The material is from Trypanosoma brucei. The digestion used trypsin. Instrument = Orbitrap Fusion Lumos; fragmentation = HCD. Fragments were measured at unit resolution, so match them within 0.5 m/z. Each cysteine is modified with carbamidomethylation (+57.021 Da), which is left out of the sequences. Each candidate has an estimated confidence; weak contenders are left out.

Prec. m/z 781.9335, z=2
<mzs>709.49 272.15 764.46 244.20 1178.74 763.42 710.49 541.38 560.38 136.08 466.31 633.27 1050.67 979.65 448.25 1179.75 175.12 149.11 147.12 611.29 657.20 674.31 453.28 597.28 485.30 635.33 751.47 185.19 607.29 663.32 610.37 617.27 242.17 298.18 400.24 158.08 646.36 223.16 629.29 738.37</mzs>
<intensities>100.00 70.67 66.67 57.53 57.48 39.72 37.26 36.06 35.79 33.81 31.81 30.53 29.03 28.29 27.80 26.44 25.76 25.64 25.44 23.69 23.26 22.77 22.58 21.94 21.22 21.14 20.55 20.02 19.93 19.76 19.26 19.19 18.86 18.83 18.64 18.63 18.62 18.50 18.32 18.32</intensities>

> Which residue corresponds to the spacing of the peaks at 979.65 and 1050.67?
The gap equals 71.02 and corresponds to alanine (A), which has a residue mass of 71.04.

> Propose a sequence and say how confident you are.
DGVIGAANGVPAPTVPK (prob. 99%)

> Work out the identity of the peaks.
y1: 147.12
y5: 541.38
y7: 709.49
y10: 979.65
y11: 1050.67
y13: 1178.74
y14++: 646.36
b3: 272.15
b9-NH3: 738.37
a6: 485.30
y2 or a3: 244.20
y7 M+1: 710.49
y13 M+1: 1179.75